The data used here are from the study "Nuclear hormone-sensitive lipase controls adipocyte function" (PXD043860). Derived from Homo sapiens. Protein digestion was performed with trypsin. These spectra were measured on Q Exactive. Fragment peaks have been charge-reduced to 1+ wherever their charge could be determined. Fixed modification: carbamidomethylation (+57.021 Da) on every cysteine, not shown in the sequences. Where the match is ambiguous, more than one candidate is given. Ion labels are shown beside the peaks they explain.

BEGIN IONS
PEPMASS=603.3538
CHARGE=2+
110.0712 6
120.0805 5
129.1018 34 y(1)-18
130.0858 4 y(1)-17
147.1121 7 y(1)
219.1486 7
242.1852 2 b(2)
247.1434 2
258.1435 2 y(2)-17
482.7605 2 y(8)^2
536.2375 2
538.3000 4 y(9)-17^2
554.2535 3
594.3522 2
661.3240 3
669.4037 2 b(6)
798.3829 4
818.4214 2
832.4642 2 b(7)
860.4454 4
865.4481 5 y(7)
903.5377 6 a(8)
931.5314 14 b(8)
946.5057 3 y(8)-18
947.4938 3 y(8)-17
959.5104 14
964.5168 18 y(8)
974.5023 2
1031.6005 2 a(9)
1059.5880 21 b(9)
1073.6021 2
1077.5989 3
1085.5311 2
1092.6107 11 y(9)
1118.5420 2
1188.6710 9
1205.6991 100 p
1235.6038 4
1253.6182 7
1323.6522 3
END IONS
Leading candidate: IKVGRDYVQK [99%]
Modified residues: none | Chemical formula: C54H92N16O15 | Mass error: +0.2 ppm | Bond coverage: 7 of 9 | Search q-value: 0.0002 | Observed mass: 1204.693 Da